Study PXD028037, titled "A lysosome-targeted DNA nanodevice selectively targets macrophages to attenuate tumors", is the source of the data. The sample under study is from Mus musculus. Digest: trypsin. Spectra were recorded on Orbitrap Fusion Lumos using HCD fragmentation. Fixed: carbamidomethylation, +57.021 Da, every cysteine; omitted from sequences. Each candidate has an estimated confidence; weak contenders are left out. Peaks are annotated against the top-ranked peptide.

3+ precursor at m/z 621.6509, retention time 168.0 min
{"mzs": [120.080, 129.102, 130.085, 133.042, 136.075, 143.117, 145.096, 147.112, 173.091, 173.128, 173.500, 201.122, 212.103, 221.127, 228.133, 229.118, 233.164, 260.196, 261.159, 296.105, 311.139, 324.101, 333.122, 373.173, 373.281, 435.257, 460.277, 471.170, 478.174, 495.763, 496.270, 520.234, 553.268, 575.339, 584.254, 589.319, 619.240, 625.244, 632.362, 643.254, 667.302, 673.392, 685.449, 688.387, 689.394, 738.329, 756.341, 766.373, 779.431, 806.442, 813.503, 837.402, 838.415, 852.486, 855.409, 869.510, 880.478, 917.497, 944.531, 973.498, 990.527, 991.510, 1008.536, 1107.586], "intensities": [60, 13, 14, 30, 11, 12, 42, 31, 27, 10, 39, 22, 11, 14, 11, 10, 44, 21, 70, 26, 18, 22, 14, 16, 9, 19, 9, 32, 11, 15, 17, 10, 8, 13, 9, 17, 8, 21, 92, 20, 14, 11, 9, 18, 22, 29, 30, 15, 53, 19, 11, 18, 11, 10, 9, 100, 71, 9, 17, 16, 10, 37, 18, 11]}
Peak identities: 120.08 imm. F; 129.10 y1-H2O; 130.09 y1-NH3; 133.04 imm. C(cam); 136.08 imm. Y; 145.10 a2; 147.11 y1; 173.09 b2; 201.12 int. DI-CO; 228.13 int. VQ; 229.12 int. DI; 233.16 int. FL-CO; 260.20 y2; 261.16 int. FL; 296.11 int. CY-CO; 311.14 int. YF; 324.10 int. CY; 333.12 b3; 373.17 int. GSDI; 373.28 y3; 471.17 int. CYF; 478.17 b4-H2O; 495.76 y9-H2O^2+; 575.34 y5; 584.25 int. CYFL; 625.24 b5-H2O; 632.36 y6; 643.25 b5; 738.33 b6-H2O; 756.34 b6; 779.43 y7; 837.40 b7-H2O; 855.41 b7; 880.48 y8; 990.53 y9-H2O; 991.51 y9-NH3; 1008.54 y9
Sequence: TACYFLVQTFGSDIIK (prob. 0.99)
Elemental formula: C86H131N19O25S
Theoretical neutral mass: 1861.9284 Da
Intensity explained: 68%
Bond coverage: 12 of 15
Protein: Acyloxyacyl hydrolase (Aoah, O35298)
Order not fixed by the main ion series: T1-A2, Y4-F5, S12-D13